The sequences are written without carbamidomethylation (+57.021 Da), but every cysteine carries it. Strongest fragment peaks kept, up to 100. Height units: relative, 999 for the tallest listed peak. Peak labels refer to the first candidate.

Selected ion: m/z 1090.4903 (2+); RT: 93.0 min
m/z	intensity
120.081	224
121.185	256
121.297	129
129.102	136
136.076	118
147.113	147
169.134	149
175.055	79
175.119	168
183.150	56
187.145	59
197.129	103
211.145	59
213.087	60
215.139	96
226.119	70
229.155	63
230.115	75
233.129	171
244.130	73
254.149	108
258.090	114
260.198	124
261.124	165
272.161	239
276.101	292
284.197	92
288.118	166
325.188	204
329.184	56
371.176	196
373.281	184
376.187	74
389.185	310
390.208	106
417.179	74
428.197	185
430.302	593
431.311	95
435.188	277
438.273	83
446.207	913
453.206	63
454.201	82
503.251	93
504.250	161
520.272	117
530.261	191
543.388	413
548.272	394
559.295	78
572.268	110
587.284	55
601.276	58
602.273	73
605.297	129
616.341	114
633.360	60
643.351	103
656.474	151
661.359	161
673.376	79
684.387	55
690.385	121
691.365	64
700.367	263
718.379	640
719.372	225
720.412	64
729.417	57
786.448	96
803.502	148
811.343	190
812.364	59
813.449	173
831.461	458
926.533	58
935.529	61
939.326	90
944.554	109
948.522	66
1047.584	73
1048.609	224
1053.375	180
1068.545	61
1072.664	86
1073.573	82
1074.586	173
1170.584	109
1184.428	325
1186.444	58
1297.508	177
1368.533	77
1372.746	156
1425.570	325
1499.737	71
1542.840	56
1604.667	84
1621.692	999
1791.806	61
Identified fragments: [(175.119, "y1"), (390.208, "y4"), (504.250, "y5"), (939.326, "y8"), (1053.375, "y9"), (1184.428, "y10"), (1297.508, "y11"), (1368.533, "y12"), (1425.570, "y13"), (1621.692, "y15"), (811.343, "y15²⁺"), (1791.806, "y17"), (175.055, "b1"), (276.101, "b2"), (389.185, "b3"), (446.207, "b4"), (559.295, "b5"), (601.276, "y6-H2O"), (1604.667, "y15-NH3"), (258.090, "b2-H2O"), (371.176, "b3-H2O"), (428.197, "b4-H2O"), (254.149, "int. PVG"), (272.161, "int. TLG"), (284.197, "int. LGL"), (325.188, "int. PVGA"), (438.273, "int. PVGAI")]
Candidate sequences: {"[+43.0058]-MTLGLPVGAIMNCCDNSGAR": "90%"}
Modified residues: carbamylation on the N-terminus; Elemental formula: C86H146N28O30S4; Theoretical neutral mass: 2178.9643 Da; Precursor mass error: +0.8 ppm; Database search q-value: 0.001; Measured neutral mass: 2178.966 Da

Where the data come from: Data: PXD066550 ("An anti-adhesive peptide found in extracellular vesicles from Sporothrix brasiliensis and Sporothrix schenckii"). The origin of the sample is Sporothrix sp. The protease here was trypsin. Which instrument and fragmentation? Orbitrap Exploris 480 and HCD.